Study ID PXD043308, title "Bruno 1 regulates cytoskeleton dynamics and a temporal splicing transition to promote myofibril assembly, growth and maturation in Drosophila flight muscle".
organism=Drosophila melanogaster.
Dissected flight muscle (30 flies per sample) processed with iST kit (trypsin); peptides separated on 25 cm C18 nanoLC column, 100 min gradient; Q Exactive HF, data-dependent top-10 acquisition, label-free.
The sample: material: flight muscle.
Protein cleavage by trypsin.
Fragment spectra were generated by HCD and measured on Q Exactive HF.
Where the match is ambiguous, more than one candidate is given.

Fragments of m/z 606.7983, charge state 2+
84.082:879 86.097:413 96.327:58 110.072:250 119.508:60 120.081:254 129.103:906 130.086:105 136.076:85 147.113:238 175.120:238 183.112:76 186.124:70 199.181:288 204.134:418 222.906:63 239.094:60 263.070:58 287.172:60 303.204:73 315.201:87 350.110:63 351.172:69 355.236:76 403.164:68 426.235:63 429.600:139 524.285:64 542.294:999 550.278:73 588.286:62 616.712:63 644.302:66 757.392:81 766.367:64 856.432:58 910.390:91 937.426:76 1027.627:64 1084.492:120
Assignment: KFEEFNDVGK
Confidence in the match: 0.99
PTMs: none | Molecular formula: C55H81N13O18 | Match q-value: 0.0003 | Observed mass: 1211.582 Da
Peak assignments: 129.103: y1-H2O, 84.082: immonium K-NH3, 204.134: y2, 120.081: immonium F, 147.113: y1, 1084.492: y9, 130.086: y1-NH3, 910.390: b7, 937.426: y8, 303.204: y3, 186.124: y2-H2O